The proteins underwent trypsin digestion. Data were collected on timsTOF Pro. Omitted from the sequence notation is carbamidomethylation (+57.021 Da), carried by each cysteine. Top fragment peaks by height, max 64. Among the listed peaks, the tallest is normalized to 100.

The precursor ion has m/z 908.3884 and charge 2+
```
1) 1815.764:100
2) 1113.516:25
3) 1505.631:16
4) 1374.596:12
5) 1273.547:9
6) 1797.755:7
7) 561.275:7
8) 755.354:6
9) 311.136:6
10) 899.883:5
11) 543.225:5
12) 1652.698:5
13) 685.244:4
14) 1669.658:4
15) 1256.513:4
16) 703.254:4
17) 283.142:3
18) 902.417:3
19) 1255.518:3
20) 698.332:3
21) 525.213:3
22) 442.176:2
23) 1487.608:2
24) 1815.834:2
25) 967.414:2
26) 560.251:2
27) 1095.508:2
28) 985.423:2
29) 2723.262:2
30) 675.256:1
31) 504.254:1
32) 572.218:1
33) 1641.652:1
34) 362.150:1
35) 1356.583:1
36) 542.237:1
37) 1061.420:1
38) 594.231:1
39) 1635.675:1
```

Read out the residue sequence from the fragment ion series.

For the precursor at m/z 908.3884 in charge state 2+, the neutral mass is 1814.762 Da.

With water plus a proton (19.018) as the starting point, the y ladder from the C-terminus reads:
y? 504.254: +485.236 = an unread stretch
y? 561.275: +57.021 = G
y? 698.332: +137.057 = H
y? 755.354: +57.022 = G
y? 902.417: +147.063 = F
y? 1113.516: +211.099 = a gap that may be N + P (this step gives no order)
y? 1273.547: +160.031 = C(+57.02)
y? 1374.596: +101.049 = T
y? 1505.631: +131.035 = M
y? 1652.698: +147.067 = F
Whole peptide (MH+) minus the last y ion: 163.07 = Y

b series, N-terminal residue first, counted from a proton (1.007):
b2 311.136: +310.129 = a gap that may be F + Y (this step gives no order)
b3 442.176: +131.040 = M
b4 543.225: +101.049 = T
b5 703.254: +160.029 = C(+57.02)
b? 1061.420: +358.166 = an unread stretch
b? 1669.658: +608.238 = an unread stretch
Difference between MH+ less water and the last b ion: 128.10 = K

From b 1669.658, y 504.254 and the neutral mass: 357.14 = an unread stretch

That gives YFMTC[211.099 Da]FGHG[357.14 Da]K; these steps do not settle the rest.

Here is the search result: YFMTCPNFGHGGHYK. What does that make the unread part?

211.099 Da is PN, whose residues add up to 211.096.
357.14 Da is GHY, whose residues add up to 357.144.
Total: 1814.766 Da calculated, 1814.762 Da from the precursor.

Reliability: confident
Fragment ions: {"y(4)": 504.254, "y(5)": 561.275, "y(6)": 698.332, "y(7)": 755.354, "y(8)": 902.417, "y(10)": 1113.516, "y(11)": 1273.547, "y(12)": 1374.596, "y(13)": 1505.631, "y(14)": 1652.698, "b(2)": 311.136, "b(3)": 442.176, "b(4)": 543.225, "b(5)": 703.254, "b(8)": 1061.420, "b(14)": 1669.658, "y(11)-NH3": 1256.513, "y(12)-H2O": 1356.583, "y(14)-NH3": 1635.675, "b(4)-H2O": 525.213, "b(5)-H2O": 685.244, "a(2)": 283.142, "a(5)": 675.256, "p": 1815.764}